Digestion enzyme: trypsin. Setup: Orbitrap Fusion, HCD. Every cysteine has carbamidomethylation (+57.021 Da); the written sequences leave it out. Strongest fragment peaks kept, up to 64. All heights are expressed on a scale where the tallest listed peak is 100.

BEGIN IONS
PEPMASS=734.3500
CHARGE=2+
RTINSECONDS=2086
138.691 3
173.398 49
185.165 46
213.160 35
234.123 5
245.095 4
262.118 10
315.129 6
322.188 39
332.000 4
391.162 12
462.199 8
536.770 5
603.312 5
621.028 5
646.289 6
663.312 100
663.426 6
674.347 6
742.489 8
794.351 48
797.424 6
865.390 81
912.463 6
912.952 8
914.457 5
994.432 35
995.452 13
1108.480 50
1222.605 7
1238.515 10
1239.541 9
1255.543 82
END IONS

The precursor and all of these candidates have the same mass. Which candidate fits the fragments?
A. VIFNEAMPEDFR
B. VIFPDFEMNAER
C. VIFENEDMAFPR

A

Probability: 0.99
Interpreted peaks:
a2: 185.17
b2: 213.16
int FN-CO: 234.12
int FN: 262.12
int NEA: 315.13
y2: 322.19
int FNE: 391.16
int FNEA: 462.20
b5: 603.31
y5-NH3: 646.29
y5: 663.31
b6: 674.35
y6: 794.35
y7: 865.39
y8: 994.43
y9: 1108.48
y10-NH3: 1238.52
y10: 1255.54